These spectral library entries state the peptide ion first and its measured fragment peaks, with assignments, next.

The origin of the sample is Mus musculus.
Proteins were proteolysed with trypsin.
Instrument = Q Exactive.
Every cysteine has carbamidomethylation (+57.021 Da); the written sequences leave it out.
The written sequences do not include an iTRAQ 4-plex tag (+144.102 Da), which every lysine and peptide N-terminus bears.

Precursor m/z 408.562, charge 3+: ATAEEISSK
102.055 [12] (immonium E)
110.071 [21]
120.081 [4]
130.050 [5]
136.076 [11]
143.103 [4]
143.109 [4]
145.108 [52] (whole tag)
145.114 [5]
158.093 [5]
175.119 [26]
188.150 [5] (a1+)
197.129 [5]
216.146 [10] (b1+)
228.182 [8]
230.198 [10]
241.082 [3]
246.098 [16]
246.157 [4]
246.193 [5]
248.102 [3]
258.193 [9]
272.172 [6]
273.643 [14]
274.153 [9]
280.662 [5]
289.214 [4]
290.213 [3]
291.215 [100] (y1+)
293.181 [6]
299.184 [3] (b2-H2O+)
301.200 [3]
317.194 [14] (b2+)
322.696 [4]
336.223 [6]
336.694 [4]
344.206 [12]
348.236 [3]
360.237 [11] (a3+)
370.221 [7] (b3-H2O+)
378.247 [36] (y2+)
387.199 [5]
388.232 [33] (b3+)
402.247 [7]
406.242 [9]
416.214 [6]
420.258 [10]
429.258 [5]
437.215 [8]
447.269 [5] (y3-H2O+)
463.263 [21]
465.279 [54] (y3+)
489.279 [10] (a4+)
499.265 [3] (b4-H2O+)
517.274 [47] (b4+)
535.285 [7]
546.279 [5]
558.312 [6]
560.316 [86]
578.364 [4] (y4+)
618.322 [5] (a5+)
628.306 [3] (b5-H2O+)
646.318 [25] (b5+)
673.396 [17]
Confidence: 99%

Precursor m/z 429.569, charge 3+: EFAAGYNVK
102.055 [2] (immonium E)
110.071 [5]
119.049 [6]
120.081 [2] (immonium F)
127.087 [2]
136.076 [100] (immonium Y)
145.108 [14] (whole tag)
149.045 [5]
152.071 [4]
158.092 [4]
175.119 [11]
186.124 [7]
193.097 [12]
214.641 [5]
228.182 [4]
232.141 [2]
235.640 [2]
246.156 [8] (a1+)
246.193 [5]
271.177 [2]
273.168 [2]
274.152 [23] (b1+)
278.113 [2] (internal YN)
288.203 [3]
291.215 [83] (y1+)
301.198 [5]
332.171 [10]
341.017 [5]
345.225 [5]
359.028 [16]
372.272 [3] (y2-H2O+)
390.283 [25] (y2+)
393.224 [4] (a2+)
400.268 [4]
416.299 [2]
421.220 [30] (b2+)
444.294 [8]
464.262 [12] (a3+)
487.300 [29] (y3-NH3+)
490.254 [2]
491.254 [2]
492.257 [50] (b3+)
504.327 [15] (y3+)
513.315 [4]
515.332 [2]
527.341 [2]
530.305 [6]
531.328 [2]
532.284 [5]
535.299 [4] (a4+)
548.353 [2]
563.294 [24] (b4+)
572.353 [2]
613.367 [5]
619.315 [2]
620.316 [32] (b5+)
628.415 [5]
641.374 [4]
643.388 [2]
650.363 [4] (y4-NH3+)
659.384 [5]
707.385 [5] (y5-NH3+)
715.446 [24]
755.385 [4]
Confidence: 99%

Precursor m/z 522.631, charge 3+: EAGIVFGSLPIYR
101.071 [7] (internal AG-CO)
102.055 [5] (immonium E)
110.071 [8]
120.081 [83] (immonium F)
129.066 [5] (internal AG)
136.076 [10] (immonium Y)
145.109 [20] (whole tag)
158.092 [7] (y1-NH3+)
159.092 [14]
173.129 [6]
175.119 [42] (y1+)
183.149 [17] (internal LP-CO)
205.097 [6] (internal FG)
211.144 [13] (internal LP)
230.198 [10]
235.119 [23]
240.098 [6]
246.156 [6] (a1+)
258.193 [25]
259.152 [8]
274.118 [11] (internal FGS-H2O)
274.152 [7] (b1+)
274.663 [14] (y4++)
291.215 [19]
292.129 [6] (internal FGS)
301.654 [7]
321.155 [13] (y2-NH3+)
338.182 [10] (y2+)
358.220 [20]
388.268 [10]
402.210 [57] (b3+)
408.235 [5]
424.268 [43]
432.221 [6]
451.267 [10] (y3+)
477.295 [10]
487.301 [33] (a4+)
504.296 [6]
505.289 [61]
515.295 [90] (b4+)
525.788 [6]
531.292 [11] (y4-NH3+)
545.305 [12]
548.319 [100] (y4+)
560.300 [6]
569.305 [8]
574.296 [15]
614.363 [62] (b5+)
617.326 [5]
630.320 [5]
661.403 [6] (y5+)
687.376 [6]
715.432 [10]
718.393 [7]
731.384 [8]
743.406 [7]
748.435 [13] (y6+)
761.421 [9]
787.448 [5] (y7-H2O+)
805.457 [36] (y7+)
818.455 [8] (b7+)
856.491 [5]
887.476 [9] (b8-H2O+)
952.524 [15] (y8+)
Confidence: 99%